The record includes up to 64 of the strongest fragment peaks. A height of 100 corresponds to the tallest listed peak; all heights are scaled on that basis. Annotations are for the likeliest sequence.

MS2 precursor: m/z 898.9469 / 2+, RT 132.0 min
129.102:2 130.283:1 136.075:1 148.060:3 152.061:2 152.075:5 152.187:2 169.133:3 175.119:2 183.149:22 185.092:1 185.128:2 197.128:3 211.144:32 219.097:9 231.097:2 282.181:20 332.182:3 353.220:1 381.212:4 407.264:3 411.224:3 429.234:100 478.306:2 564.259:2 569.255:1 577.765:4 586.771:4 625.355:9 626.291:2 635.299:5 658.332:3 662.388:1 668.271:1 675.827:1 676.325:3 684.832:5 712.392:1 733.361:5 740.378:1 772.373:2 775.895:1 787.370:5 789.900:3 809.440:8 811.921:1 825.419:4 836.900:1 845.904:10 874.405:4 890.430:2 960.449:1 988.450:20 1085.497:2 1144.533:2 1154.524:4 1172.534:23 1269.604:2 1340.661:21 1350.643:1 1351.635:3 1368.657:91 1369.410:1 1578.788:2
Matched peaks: {"y1 +E": 148.06, "y2 +A": 219.10, "y3 +L": 332.18, "y4 +P": 429.23, "y6 +PV": 625.36, "y7 +S": 712.39, "y8 +P": 809.44, "b5": 658.33, "b6 +E": 787.37, "b7 +S": 874.41, "b8 +N": 988.45, "b9 +P": 1085.50, "b10 +S": 1172.53, "b10^2+": 586.77, "b11^2+ +P": 635.30, "b12 +V": 1368.66, "b12^2+": 684.83, "b13^2+ +P": 733.36, "b14 +L": 1578.79, "b14^2+": 789.90, "b15^2+ +A": 825.42, "y4-H2O": 411.22, "b10-H2O": 1154.52, "b10-H2O^2+": 577.77, "b11-H2O^2+": 626.29, "b12-H2O": 1350.64, "b12-NH3": 1351.64, "b12-H2O^2+": 675.83, "b12-NH3^2+": 676.33, "a8": 960.45, "a10": 1144.53, "a12": 1340.66, "parent-NH3^2+": 890.43, "internal PV-CO": 169.13, "internal PL-CO": 183.15, "internal PS": 185.09, "internal LA": 185.13, "internal PV": 197.13, "internal PL": 211.14, "internal PLA": 282.18, "internal PSPV": 381.21, "internal PVPL": 407.26}
Proposed peptide: VREC[Carbamidomethyl]LESNPSPVPLAE 0.99
Modified residues: carbamidomethylation on C4 | Error: +1.0 ppm | Matched intensity: 91% | Bonds covered: 11 of 15 | Neutral mass: 1795.879 Da | Peptide ends: one end was not made by the enzyme | Order not fixed by the main ion series: V1-L5

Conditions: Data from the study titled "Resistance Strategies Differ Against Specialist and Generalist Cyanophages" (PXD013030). Recorded for this sample: organism: Synechococcus; treatment: cyanophage infection. Protein cleavage by trypsin. The mass spectrometer used was Q Exactive, with HCD as the fragmentation method.